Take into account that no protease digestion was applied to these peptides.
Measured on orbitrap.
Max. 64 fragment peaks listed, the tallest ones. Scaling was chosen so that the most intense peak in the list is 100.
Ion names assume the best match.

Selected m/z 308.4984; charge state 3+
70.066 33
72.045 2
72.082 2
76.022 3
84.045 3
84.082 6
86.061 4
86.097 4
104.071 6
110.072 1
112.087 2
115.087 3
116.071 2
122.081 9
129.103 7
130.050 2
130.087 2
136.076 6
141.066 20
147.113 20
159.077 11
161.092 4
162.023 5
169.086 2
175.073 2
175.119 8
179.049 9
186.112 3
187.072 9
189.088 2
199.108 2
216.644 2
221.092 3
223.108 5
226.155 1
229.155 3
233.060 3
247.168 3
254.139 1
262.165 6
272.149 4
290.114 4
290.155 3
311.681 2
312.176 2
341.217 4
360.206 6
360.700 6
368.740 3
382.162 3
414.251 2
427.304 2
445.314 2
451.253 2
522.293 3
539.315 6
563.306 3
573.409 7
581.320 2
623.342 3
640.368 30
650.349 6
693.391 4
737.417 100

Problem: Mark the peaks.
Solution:
* 175.12 = y1 +R
* 539.32 = y4 +AHR
* 640.37 = y5 +T
* 737.42 = y6 +P
* 187.07 = b2 +AD
* 451.25 = y3-NH3
* 522.29 = y4-NH3
* 623.34 = y5-NH3
* 311.68 = y5-H2O²⁺
* 312.18 = y5-NH3²⁺
* 360.21 = y6-H2O²⁺
* 360.70 = y6-NH3²⁺
* 159.08 = a2
* 199.11 = int PT
* 563.31 = int PTAHR
* 70.07 = immonium P
* 110.07 = immonium H
* 112.09 = immonium R-NH3

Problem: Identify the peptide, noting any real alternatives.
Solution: ADPTAHRR (fairly confident, 90%)